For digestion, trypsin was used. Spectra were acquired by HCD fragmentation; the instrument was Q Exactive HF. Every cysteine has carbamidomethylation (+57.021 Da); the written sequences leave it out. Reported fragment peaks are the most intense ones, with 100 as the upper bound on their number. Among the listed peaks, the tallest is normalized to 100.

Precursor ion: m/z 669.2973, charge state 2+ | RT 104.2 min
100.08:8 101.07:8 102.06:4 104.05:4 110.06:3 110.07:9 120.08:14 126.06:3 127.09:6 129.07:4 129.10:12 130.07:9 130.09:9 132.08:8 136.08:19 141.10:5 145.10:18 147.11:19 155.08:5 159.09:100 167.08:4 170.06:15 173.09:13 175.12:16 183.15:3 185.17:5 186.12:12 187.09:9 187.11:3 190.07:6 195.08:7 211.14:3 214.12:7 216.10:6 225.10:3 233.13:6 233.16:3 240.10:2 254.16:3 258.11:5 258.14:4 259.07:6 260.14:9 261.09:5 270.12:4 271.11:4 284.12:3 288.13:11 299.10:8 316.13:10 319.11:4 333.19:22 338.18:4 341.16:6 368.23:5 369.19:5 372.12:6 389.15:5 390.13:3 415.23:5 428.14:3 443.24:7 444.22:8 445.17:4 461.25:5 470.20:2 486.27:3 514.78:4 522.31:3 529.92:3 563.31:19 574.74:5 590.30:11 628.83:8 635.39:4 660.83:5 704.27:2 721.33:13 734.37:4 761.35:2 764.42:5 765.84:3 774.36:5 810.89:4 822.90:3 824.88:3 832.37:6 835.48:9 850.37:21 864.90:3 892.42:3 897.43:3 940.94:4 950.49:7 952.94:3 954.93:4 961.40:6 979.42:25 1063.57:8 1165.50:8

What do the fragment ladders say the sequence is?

Neutral mass 1336.580 Da (precursor m/z 669.2973, 2+).

y ions: C-terminus first, starting mass water plus a proton (19.018):
y1 147.11: +128.09 = K
y2 333.19: +186.08 = W
y3 461.25: +128.06 = Q
y4 590.30: +129.05 = E
y5 721.33: +131.03 = M
y6 850.37: +129.04 = E
y7 979.42: +129.05 = E
y8 1165.50: +186.08 = W
Remaining mass between the last y ion and MH+: 172.09 = possibly A + T

These singly charged ions give only part of the sequence: {172.09}WEEMEQWK.

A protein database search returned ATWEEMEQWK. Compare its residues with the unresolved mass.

172.09 = AT (calculated 172.085)
Peptide mass: 1336.576 Da (calculated).

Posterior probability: 0.99
Peak identities: immonium Q = 101.07 | immonium E = 102.06 | immonium M = 104.05 | y1-H2O = 129.10 | y1-NH3 = 130.09 | a2 = 145.10 | y1 = 147.11 | b2-H2O = 155.08 | immonium W = 159.09 | b2 = 173.09 | y2 = 333.19 | b3-H2O = 341.16 | int EEM-H2O = 372.12 | int MEQ = 389.15 | int EEM = 390.13 | y3-H2O = 443.24 | y3-NH3 = 444.22 | int WEE = 445.17 | y3 = 461.25 | b4-H2O = 470.20 | y8-NH3 2+ = 574.74 | y4 = 590.30 | y5 = 721.33 | y6-H2O = 832.37 | y6 = 850.37 | y7-H2O = 961.40 | y7 = 979.42 | y8 = 1165.50